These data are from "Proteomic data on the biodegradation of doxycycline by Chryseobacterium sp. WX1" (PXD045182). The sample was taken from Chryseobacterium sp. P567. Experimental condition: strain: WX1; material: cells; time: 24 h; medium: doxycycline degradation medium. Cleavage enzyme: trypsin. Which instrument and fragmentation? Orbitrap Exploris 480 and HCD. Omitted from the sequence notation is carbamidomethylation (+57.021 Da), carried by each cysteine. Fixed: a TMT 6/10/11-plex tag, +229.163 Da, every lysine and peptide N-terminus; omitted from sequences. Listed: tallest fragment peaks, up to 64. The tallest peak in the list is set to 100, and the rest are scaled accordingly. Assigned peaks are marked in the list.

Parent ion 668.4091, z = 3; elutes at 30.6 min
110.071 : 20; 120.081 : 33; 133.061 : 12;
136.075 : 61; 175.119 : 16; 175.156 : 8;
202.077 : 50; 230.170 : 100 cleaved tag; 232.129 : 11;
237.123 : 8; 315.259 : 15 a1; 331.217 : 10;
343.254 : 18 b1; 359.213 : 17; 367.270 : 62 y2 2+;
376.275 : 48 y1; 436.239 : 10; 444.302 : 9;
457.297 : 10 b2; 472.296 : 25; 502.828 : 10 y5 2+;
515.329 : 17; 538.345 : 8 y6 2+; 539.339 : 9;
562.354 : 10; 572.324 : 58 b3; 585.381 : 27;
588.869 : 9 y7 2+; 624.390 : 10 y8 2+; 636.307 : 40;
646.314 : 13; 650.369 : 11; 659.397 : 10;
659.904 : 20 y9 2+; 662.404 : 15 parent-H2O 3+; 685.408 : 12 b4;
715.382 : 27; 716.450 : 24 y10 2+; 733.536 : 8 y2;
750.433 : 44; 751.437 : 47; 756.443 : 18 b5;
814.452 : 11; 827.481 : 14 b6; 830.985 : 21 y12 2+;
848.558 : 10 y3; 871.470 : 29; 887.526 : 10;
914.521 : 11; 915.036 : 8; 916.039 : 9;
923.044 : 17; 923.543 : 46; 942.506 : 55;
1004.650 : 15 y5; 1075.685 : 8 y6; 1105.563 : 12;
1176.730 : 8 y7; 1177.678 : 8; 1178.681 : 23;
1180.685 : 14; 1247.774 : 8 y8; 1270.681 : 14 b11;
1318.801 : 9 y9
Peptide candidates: {"INDIAATAGVDKK": "99%"}
PTMs: only the fixed ones; Elemental formula: C80[13C]12H158N19[15N]3O26; Calculated monoisotopic mass: 2002.2031 Da; Mass error: +1.2 ppm; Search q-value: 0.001; Neutral mass: 2002.205 Da